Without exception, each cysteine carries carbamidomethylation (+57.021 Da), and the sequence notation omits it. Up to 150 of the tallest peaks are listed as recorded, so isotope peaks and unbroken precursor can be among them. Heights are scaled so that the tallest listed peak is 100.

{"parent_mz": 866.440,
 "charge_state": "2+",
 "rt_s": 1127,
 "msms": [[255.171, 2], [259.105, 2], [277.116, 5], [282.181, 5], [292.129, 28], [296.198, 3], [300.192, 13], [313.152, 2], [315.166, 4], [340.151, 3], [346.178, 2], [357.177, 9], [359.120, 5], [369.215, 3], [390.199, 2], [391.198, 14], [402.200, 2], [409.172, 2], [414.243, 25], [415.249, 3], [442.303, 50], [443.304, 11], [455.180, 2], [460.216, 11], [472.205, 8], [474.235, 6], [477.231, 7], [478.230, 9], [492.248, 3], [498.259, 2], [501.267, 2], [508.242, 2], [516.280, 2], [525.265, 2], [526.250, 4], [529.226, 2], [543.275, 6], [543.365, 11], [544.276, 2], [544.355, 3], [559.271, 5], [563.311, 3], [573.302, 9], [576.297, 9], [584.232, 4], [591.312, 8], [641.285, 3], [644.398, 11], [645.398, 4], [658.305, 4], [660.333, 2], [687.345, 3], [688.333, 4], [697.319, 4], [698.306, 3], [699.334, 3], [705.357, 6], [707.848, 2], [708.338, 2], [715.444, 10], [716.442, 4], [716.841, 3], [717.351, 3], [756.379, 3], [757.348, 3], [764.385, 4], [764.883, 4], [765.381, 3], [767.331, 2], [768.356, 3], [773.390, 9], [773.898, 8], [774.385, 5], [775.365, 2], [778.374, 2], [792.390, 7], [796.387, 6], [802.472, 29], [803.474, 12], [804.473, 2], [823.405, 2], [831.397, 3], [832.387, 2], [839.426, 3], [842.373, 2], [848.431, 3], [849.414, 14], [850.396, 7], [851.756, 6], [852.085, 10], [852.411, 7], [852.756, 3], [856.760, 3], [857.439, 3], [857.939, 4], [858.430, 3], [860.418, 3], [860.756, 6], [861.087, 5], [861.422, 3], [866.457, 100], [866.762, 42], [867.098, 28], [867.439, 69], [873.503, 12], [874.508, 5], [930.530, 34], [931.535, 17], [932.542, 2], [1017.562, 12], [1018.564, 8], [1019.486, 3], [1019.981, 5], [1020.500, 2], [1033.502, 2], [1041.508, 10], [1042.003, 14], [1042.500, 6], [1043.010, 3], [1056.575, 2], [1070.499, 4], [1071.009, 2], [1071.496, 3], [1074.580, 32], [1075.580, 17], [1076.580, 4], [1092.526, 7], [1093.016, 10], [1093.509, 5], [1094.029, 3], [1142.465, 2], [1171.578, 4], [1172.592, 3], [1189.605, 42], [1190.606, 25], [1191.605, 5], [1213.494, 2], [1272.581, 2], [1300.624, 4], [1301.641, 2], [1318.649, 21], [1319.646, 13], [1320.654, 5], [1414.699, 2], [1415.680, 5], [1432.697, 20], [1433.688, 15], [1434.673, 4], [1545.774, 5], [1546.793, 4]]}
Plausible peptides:
- SVLNEDGSGASATTPVVK (confidence 0.99)
Share of listed intensity explained: 44%; Cleavages seen: 11 of 17; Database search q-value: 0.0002; Source protein: Glycosyl transferase, group 1 (MXAN_2992, Q1D822); Position in protein: 613-630; Protein's organism: Myxococcus xanthus; Measured neutral mass: 1730.865 Da; Termini: one end was not made by the enzyme; Residues the ladder does not order: S1-V2, S11-A12, P15-K18
Peaks accounted for:
442.303	y4
644.398	y6
802.472	y8
873.503	y9
930.530	y10
1017.562	y11
1074.580	y12
1189.605	y13
1318.649	y14
1432.697	y15
716.841	y15^2
1545.774	y16
773.390	y16^2
300.192	b3
543.275	b5
658.305	b6
1056.575	y12-H2O
1300.624	y14-H2O
1415.680	y15-NH3
707.848	y15-H2O^2
708.338	y15-NH3^2
764.385	y16-H2O^2
764.883	y16-NH3^2
282.181	b3-H2O
525.265	b5-H2O
526.250	b5-NH3
641.285	b6-NH3
697.319	b7-H2O
698.306	b7-NH3
1272.581	b14-H2O
857.439	precursor-H2O^2
857.939	precursor-NH3^2
296.198	internal PVV
357.177	internal LNE
359.120	internal NED
472.205	internal LNED
443.304	y4 iso1
544.276	b5 iso1
645.398	y6 iso1
765.381	y16-NH3^2 iso1
773.898	y16^2 iso1
803.474	y8 iso1
804.473	y8 iso2
874.508	y9 iso1
931.535	y10 iso1
932.542	y10 iso2
1018.564	y11 iso1
1075.580	y12 iso1
1076.580	y12 iso2
1190.606	y13 iso1
1191.605	y13 iso2
1319.646	y14 iso1
1320.654	y14 iso2
1433.688	y15 iso1

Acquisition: Organism(s): Myxococcus xanthus DK 1622. Recorded for this sample: strain: DK1622 background; material: cells. Digestion: trypsin. Tandem mass spectra were obtained on Orbitrap Exploris 480 by means of HCD fragmentation.